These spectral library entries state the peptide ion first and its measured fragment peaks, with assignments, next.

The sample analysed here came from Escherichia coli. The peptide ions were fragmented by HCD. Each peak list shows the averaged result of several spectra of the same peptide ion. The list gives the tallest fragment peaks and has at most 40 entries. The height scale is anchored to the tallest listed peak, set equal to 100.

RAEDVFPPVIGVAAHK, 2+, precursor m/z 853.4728
<peaks>
129.104[73.7] (y1-H2O)
147.114[16.5] (y1)
156.078[16.2]
175.120[16.3]
198.089[25.9]
209.105[15.2] (int(AH))
216.100[24.7]
218.152[14.8]
246.093[16.5]
266.163[27.1] (y2-H2O)
284.174[71.1] (y2)
355.212[22.9] (y3)
426.249[28.1] (y4)
428.217[24.3]
472.220[69.4] (b4)
528.320[16.4]
582.338[24.1] (y6)
591.324[29.5] (b11(2+))
667.363[14.2]
718.358[53.7] (b6)
766.436[14.2]
780.417[33.7]
789.430[58.6]
835.463[23.0]
836.443[31.3]
844.472[67.6] (precursor-H2O(2+))
844.971[81.2] (precursor-NH3(2+))
902.474[16.2]
958.519[14.2]
988.599[32.0] (y10)
994.039[14.9]
1011.534[20.5] (b9)
1037.596[17.5]
1125.625[19.9]
1181.641[17.1] (b11)
1234.742[23.8] (y12)
1280.720[18.3] (b12)
1351.756[30.0] (b13)
1394.803[22.5] (a14)
1422.783[100.0] (b14)
</peaks>
Conf.: 99%

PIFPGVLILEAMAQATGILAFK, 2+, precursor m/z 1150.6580
<peaks>
183.150[69.7] (a2)
211.144[100.0] (b2)
229.155[22.4]
244.130[33.5]
245.111[19.6]
254.150[41.7] (int(PGV))
294.181[18.8] (y2)
353.030[25.4]
358.213[44.9] (b3)
365.219[31.1] (y3)
367.234[55.8] (int(PGVL))
478.304[26.3] (y4)
480.319[40.8] (int(PGVLI))
483.208[40.2]
583.334[33.9]
593.404[18.5] (int(PGVLIL))
596.294[42.7]
611.357[39.0] (b6)
663.312[22.0]
724.442[32.4] (b7)
749.458[21.7] (y7)
762.381[19.6]
820.497[21.5] (y8)
821.409[21.1]
827.432[17.4]
837.526[19.7] (b8)
875.464[18.9]
926.502[18.5]
948.555[18.0] (y9)
1004.510[40.9]
1019.590[33.0] (y10)
1117.596[27.1]
1221.666[41.3] (y12)
1350.711[46.9] (y13)
1463.800[62.1] (y14)
1576.879[36.4] (y15)
1689.965[31.9] (y16)
1718.815[29.6]
1943.106[30.7] (y19)
1944.109[40.5] (y19 iso1)
</peaks>
Conf.: 99%